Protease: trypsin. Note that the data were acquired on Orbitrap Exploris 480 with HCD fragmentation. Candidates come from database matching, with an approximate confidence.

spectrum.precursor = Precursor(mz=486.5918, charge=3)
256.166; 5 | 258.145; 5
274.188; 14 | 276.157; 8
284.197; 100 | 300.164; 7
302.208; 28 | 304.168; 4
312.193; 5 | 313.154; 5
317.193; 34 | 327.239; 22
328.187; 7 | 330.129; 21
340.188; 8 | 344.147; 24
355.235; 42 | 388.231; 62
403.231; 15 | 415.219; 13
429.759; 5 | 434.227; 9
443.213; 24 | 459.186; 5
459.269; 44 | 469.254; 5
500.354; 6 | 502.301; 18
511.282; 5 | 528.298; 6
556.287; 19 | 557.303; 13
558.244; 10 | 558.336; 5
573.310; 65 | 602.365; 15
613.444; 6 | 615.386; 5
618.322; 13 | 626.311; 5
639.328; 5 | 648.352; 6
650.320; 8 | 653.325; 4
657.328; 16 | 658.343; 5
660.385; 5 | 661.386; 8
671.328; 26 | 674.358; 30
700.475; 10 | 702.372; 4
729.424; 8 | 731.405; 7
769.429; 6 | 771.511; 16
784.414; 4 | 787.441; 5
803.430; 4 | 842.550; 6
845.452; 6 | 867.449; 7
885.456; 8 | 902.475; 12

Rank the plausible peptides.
{"IDDVLDLTNAAAAR": "99%"}

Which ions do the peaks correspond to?
y6 = 573.310; y4 = 388.231; y5 = 459.269; y3 = 317.193; y7 = 674.358; b6 = 671.328; b4 = 443.213; b3 = 344.147; int(DDV) = 330.129; y7-NH3 = 657.328; a4 = 415.219; y9 = 902.475; b8 = 885.456; b8-H2O = 867.449; int(DVL) = 328.187; y3-NH3 = 300.164; y8-H2O = 769.429; y8 = 787.441; b7 = 784.414

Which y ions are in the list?
y3, y4, y5, y6, y7, y8 and y9.

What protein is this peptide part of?
Phosphate transport regulator (MXAN_2281, Q1DA21), residues 85 to 98.

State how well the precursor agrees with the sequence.
The m/z calculates to 486.5913, so the error is +1.0 ppm.